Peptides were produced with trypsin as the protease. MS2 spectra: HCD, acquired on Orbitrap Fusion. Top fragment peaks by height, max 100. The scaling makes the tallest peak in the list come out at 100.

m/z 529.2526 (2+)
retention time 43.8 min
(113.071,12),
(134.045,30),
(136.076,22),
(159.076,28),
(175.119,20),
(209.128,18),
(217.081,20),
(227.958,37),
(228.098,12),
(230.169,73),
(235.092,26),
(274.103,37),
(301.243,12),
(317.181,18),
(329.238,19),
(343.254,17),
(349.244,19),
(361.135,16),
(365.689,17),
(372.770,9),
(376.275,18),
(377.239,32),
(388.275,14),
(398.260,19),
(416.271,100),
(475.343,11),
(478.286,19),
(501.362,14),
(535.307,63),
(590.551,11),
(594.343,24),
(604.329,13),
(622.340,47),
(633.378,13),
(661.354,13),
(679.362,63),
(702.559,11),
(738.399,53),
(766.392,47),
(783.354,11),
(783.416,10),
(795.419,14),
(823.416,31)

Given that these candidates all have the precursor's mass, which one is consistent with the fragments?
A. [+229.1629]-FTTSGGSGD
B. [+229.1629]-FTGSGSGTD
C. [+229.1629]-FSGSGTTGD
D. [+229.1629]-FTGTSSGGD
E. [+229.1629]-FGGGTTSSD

Selected: B, [+229.1629]-FTGSGSGTD. Counting the matched b and y ions gives 3 for A, 9 for B, 3 for C, 4 for D and 2 for E.

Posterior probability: 0.99
Ion assignments:
- whole tag, 230.17
- b5, 679.36
- b3, 535.31
- a6, 738.40
- b4, 622.34
- b6, 766.39
- y3-18, 274.10
- b1, 377.24
- b7, 823.42
- y1, 134.05
- internal TG, 159.08
- y2, 235.09
- a4, 594.34
- y2-18, 217.08
- a1, 349.24
- b2, 478.29
- y4-18, 361.14
- a7, 795.42
- b5-18, 661.35
- b4-18, 604.33